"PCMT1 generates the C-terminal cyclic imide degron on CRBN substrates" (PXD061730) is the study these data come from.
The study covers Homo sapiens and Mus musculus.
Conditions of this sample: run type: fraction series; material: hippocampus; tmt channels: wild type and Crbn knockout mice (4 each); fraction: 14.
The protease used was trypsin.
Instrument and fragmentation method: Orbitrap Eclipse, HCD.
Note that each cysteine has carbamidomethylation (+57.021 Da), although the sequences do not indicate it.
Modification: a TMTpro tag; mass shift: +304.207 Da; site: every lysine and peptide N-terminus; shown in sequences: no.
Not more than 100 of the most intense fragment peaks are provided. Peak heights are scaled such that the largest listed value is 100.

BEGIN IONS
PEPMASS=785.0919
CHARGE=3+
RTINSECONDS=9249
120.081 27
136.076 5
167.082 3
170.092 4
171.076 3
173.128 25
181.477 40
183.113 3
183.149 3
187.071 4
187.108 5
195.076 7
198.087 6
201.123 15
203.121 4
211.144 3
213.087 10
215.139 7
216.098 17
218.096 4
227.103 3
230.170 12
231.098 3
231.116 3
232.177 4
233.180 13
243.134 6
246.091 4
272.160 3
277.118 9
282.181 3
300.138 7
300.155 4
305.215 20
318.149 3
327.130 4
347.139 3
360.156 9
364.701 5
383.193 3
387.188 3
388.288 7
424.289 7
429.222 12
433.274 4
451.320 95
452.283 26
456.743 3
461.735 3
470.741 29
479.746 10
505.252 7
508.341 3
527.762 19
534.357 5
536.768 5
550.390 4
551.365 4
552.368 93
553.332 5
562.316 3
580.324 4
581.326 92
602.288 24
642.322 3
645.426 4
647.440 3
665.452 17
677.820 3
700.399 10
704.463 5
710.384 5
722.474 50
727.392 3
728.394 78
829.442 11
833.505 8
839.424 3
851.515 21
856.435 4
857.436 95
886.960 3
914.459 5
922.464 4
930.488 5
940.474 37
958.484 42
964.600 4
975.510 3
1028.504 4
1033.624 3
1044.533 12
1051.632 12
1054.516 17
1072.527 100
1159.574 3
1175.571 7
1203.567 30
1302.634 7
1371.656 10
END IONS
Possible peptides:
1) FEFETNMVSLEGLTK (firm)
Molecular formula: C94[13C]14H171N19[15N]4O32S
Calculated monoisotopic mass: 2352.2532 Da
Mass error: +0.3 ppm
Bond coverage: 14 of 14
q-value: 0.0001
Observed mass: 2352.254 Da
Ions assigned: 120.081 [F immonium], 173.128 [internal SL-CO], 183.113 [internal SL-H2O], 187.071 [internal EG], 187.108 [internal VS], 198.087 [internal TN-H2O], 201.123 [internal SL], 203.121 [internal MV-CO], 213.087 [internal ET-H2O], 215.139 [internal LT], 216.098 [internal TN], 218.096 [internal NM-CO], 231.098 [internal ET], 231.116 [internal MV], 243.134 [internal LE], 246.091 [internal NM], 272.160 [internal GLT], 277.118 [internal EF], 300.138 [internal MVS-H2O], 300.155 [internal LEG], 305.215 [cleaved tag], 318.149 [internal MVS], 347.139 [internal TNM], 387.188 [internal SLEG], 424.289 [a(1)], 451.320 [y(1)], 452.283 [b(1)], 534.357 [y(2)-H2O], 552.368 [y(2)], 553.332 [a(2)], 581.326 [b(2)], 647.440 [y(3)-H2O], 665.452 [y(3)], 700.399 [a(3)], 704.463 [y(4)-H2O], 710.384 [b(3)-H2O], 722.474 [y(4)], 728.394 [b(3)], 829.442 [a(4)], 833.505 [y(5)-H2O], 839.424 [b(4)-H2O], 851.515 [y(5)], 857.436 [b(4)], 930.488 [a(5)], 940.474 [b(5)-H2O], 958.484 [b(5)], 964.600 [y(6)], 1033.624 [y(7)-H2O], 1044.533 [a(6)], 1051.632 [y(7)], 1054.516 [b(6)-H2O], 1072.527 [b(6)], 1175.571 [a(7)], 1203.567 [b(7)], 1302.634 [b(8)], 1371.656 [b(9)-H2O]